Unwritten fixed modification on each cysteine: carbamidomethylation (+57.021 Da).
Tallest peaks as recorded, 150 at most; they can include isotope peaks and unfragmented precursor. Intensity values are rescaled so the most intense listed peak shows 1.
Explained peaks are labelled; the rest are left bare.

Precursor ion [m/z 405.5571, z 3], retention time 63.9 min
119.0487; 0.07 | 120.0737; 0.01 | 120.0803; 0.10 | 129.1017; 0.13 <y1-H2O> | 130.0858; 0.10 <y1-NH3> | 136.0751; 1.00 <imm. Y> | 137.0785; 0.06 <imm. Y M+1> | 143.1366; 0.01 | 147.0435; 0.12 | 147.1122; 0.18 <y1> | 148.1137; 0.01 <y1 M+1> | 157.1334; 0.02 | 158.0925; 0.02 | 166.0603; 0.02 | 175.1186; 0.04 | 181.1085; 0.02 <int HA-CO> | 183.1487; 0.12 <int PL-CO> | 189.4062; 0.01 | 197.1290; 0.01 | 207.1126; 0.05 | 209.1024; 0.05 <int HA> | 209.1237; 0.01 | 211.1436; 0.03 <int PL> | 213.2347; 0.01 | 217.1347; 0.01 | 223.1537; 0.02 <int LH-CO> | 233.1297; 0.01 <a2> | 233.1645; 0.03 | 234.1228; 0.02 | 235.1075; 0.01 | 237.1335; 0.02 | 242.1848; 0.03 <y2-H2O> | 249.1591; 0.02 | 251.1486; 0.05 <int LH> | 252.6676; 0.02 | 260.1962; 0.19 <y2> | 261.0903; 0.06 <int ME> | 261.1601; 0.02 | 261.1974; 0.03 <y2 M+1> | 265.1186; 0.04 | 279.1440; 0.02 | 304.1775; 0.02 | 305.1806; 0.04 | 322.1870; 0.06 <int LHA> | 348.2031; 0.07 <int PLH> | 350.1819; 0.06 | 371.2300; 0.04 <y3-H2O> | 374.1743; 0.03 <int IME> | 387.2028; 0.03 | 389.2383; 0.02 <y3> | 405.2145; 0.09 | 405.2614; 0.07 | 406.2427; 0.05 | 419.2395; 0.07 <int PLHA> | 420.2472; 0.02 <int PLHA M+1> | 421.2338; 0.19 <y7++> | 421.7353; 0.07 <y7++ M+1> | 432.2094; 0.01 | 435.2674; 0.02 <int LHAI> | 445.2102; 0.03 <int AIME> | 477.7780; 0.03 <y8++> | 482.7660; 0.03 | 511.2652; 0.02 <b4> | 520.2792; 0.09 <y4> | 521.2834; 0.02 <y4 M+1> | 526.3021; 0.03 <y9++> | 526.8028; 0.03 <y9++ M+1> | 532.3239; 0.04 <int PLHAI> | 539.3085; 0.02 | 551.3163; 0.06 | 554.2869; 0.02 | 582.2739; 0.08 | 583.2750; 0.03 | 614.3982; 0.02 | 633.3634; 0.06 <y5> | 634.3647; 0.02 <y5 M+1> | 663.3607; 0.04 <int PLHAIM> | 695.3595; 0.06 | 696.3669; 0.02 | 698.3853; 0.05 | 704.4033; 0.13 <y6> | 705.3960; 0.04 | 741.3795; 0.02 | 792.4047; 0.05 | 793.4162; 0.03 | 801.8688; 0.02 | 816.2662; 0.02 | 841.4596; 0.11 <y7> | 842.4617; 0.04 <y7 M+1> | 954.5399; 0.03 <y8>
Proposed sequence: YPLHAIMEIK
Probability: 0.99
Modifications: none
Chemical formula: C57H91N13O14S
Calculated mass: 1213.6529 Da
Error: -2.8 ppm
Share of listed intensity explained: 68%
Cleavages seen: 9 of 9
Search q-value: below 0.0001
From protein: Wolframin (WFS1, O76024)
Position in protein: 291-300
Protein's organism: Homo sapiens
Order taken from the database: none

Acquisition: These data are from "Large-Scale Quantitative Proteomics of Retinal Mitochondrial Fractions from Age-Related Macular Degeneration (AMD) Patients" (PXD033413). Organism(s): Homo sapiens. Sample conditions: material: retinal pigment epithelium, organelle-enriched fraction; clinical group: early AMD (Minnesota Grading System stage 2). Protein cleavage by trypsin. The spectra were recorded on Orbitrap Fusion Lumos.